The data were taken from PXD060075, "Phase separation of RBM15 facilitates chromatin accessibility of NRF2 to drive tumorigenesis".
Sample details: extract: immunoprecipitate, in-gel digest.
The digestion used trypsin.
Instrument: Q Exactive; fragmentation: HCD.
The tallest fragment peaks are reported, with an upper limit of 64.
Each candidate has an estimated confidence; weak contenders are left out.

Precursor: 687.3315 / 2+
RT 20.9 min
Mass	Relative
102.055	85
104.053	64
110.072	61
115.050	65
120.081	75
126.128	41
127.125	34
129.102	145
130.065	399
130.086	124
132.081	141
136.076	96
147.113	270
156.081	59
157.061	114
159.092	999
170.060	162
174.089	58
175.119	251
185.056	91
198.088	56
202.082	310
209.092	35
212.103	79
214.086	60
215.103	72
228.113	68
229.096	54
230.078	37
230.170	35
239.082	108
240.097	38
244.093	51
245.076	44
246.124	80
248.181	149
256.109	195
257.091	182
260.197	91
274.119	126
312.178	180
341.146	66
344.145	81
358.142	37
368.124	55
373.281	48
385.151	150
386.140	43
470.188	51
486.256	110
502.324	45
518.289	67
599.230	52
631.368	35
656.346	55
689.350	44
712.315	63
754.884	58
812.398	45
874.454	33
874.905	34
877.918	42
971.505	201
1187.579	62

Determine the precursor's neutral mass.
Result 1372.648 Da; calc: (m/z − 1.00728) × 2.

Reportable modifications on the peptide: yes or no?
No reportable modification.

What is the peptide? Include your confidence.
1. WSEPNEEELIK 99%

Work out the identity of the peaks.
159.092 [immonium W] | 147.113 [y1+] | 971.505 [y8+] | 256.109 [b2-H2O+] | 385.151 [b3-H2O+] | 129.102 [y1-H2O+] | 274.119 [b2+] | 130.086 [y1-NH3+] | 486.256 [y8++] | 260.197 [y2+] | 102.055 [immonium E] | 246.124 [a2+] | 341.146 [internal EPN] | 712.315 [internal PNEEEL] | 1187.579 [y10+] | 599.230 [internal PNEEE] | 470.188 [internal EPNE] | 373.281 [y3+] | 502.324 [y4+] | 631.368 [y5+] | 874.454 [y7+]

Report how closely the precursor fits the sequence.
From the calculated m/z, 687.3328, an error of -1.9 ppm follows.

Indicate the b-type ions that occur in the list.
b2.